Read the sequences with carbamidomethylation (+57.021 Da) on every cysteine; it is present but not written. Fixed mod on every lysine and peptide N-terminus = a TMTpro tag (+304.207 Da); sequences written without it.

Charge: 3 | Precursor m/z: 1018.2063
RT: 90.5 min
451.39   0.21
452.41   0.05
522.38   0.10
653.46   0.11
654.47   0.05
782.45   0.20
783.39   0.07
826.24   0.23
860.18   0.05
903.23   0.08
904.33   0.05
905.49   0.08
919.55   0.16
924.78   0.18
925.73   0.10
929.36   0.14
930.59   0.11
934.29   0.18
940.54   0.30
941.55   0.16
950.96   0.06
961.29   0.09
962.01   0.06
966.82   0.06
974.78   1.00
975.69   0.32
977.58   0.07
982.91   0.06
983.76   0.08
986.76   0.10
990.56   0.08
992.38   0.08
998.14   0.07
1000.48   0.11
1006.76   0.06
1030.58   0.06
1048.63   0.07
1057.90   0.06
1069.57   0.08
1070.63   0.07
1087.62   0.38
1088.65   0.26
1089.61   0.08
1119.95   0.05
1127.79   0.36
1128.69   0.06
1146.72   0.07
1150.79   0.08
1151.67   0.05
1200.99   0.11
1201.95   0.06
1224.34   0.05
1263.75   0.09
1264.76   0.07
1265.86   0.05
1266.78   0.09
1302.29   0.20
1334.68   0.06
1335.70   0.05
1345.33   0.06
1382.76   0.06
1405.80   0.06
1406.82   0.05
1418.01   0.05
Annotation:
- 451.39: y1+ +K
- 522.38: y2+ +A
- 653.46: y3+ +M
- 782.45: y4+ +E
- 1030.58: y6+ +TF
- 1087.62: y7+ +G
- 860.18: y13++
- 940.54: b6+
- 1150.79: b8+ +PI
- 1263.75: b9+ +I
- 1334.68: b10+ +A
- 1405.80: b11+ +A
- 826.24: b13++ +NM
- 934.29: b15++ +DT
- 983.76: b16++ +V
- 1200.99: b20++
- 1069.57: y7-H2O+
- 974.78: b16-H2O++
- 452.41: y1+ iso1
- 654.47: y3+ iso1
- 783.39: y4+ iso1
- 941.55: b6+ iso1
- 1088.65: y7+ iso1
- 1151.67: b8+ iso1
- 1264.76: b9+ iso1
- 1335.70: b10+ iso1
- 1406.82: b11+ iso1
Best candidate: QTYSGVPIIAANMDTVGTFEMAK, probability 0.99
Modifications: only the fixed ones | Molecular formula: C123[13C]14H220N28[15N]4O41S2 | Calculated mass: 3051.5906 Da | Explained intensity: 54% | Cleavages seen: 13 of 22 | Protein: GMP reductase 2 (GMPR2, Q9P2T1) | Protein positions: 43-65 | Protein's organism: Homo sapiens | Order taken from the database: Q1-V6, P7-I8, N12-M13, D14-T15, T18-F19

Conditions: Species: Homo sapiens. Experimental condition: material: retina (macular punch inferior to fovea); mixed in multiplex: post-mortem interval 12 h and 18 h, 7 donors; fraction: high pH fraction 29% acetonitrile. The protein sample was treated with trypsin for digestion. Precursors were fragmented using CID; instrument: Orbitrap Eclipse. The fragment scans are low resolution (about ±0.5 m/z).